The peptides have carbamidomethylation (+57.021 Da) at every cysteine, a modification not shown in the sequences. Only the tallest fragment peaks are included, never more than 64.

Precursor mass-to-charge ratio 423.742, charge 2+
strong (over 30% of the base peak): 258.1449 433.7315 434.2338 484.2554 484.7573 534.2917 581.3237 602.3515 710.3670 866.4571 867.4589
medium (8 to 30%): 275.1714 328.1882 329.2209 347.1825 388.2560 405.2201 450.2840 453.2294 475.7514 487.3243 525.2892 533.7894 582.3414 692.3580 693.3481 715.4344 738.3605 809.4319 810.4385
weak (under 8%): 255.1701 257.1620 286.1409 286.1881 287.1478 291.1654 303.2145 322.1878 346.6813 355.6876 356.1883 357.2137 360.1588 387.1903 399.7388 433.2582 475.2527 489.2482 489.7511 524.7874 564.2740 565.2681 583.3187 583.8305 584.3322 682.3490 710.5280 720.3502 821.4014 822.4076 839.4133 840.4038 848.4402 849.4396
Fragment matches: 275.17 = y2, 388.26 = y3, 487.32 = y4, 602.35 = y5, 715.43 = y6, 360.16 = b3, 257.16 = y2-H2O, 258.14 = y2-NH3
Putative peptide: MIDVLQK
Match probability: 90%
Calculated mass: 845.4681 Da; Share of listed intensity explained: 14%; Backbone bonds with an ion: 5 of 6; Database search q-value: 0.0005; Protein's organism: Myxococcus xanthus; Observed mass: 845.469 Da; Stretches of unproven order: Q6-K7
Likely also present: TVVTGVEMFRK [z=3] - 303.21 = y2, 450.28 = y3, 581.32 = y4, 710.37 = y5, 809.43 = y6, 866.46 = y7

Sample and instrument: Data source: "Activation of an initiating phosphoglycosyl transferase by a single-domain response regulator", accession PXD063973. Sample source (organism): Myxococcus xanthus DK 1622. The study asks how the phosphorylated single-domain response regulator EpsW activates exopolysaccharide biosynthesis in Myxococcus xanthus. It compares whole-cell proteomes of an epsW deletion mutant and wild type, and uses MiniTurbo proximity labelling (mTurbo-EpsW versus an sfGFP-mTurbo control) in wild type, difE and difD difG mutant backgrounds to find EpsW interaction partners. Experimental condition: strain: DK1622 background; material: cells. Proteins were cut into peptides with trypsin. For these measurements the instrument was Orbitrap Exploris 480 and fragmentation was done by HCD.